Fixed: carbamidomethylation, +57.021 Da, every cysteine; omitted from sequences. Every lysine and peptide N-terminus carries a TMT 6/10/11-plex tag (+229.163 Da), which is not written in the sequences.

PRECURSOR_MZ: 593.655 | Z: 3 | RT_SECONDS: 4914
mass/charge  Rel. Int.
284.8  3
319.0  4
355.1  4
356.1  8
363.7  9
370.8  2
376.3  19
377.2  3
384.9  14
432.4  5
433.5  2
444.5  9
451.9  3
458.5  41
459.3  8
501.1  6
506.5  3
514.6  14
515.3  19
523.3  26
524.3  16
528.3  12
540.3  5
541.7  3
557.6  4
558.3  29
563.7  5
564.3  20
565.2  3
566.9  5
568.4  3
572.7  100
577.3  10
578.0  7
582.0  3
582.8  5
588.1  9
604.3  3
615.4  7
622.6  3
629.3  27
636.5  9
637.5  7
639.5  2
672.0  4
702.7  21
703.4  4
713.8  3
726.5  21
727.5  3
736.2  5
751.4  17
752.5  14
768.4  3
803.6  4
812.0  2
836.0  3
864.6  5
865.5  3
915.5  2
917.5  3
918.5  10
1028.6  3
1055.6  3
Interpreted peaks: y1 (376.3), y2 (523.3), y3 (636.5), y4 (751.4), y5 (864.6), b3 (568.4), b4 (639.5), b5 (768.4), b5^2+ (384.9), b6 (915.5), b6^2+ (458.5), b7 (1028.6), b7^2+ (514.6), b8^2+ (572.7), b9^2+ (629.3), b10^2+ (702.7), a3 (540.3), y1 13C (377.2), y5 13C (865.5)
Proposed sequence: NSHAEFLDIM[Oxidation]K (99%)
Elemental formula: C73[13C]8H129N17[15N]2O23S
Calculated monoisotopic mass: 1777.9439 Da
Bonds covered: 8 of 10
From protein: Deoxyribonuclease TATDN1 (TATDN1, Q6P1N9)
Protein's organism: Homo sapiens
Neutral mass: 1777.943 Da
Residues whose order the peaks leave open: N1-H3

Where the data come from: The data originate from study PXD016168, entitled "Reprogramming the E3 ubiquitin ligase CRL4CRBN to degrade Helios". The biological source of the sample is Homo sapiens. Conditions of this sample: run type: fraction series; strain: Jurkat; material: cells; health: T-cell acute lymphoblastic leukemia cell line; time: 4 hours; tmt channels: vehicle (DMSO) x3, ALV1 1 µM, ALV2 1 µM; fraction: 24. Proteolysis: trypsin. Mass spectrometer: Orbitrap Fusion Lumos. Fragmentation method: CID. Fragments were measured at unit resolution, so match them within 0.5 m/z.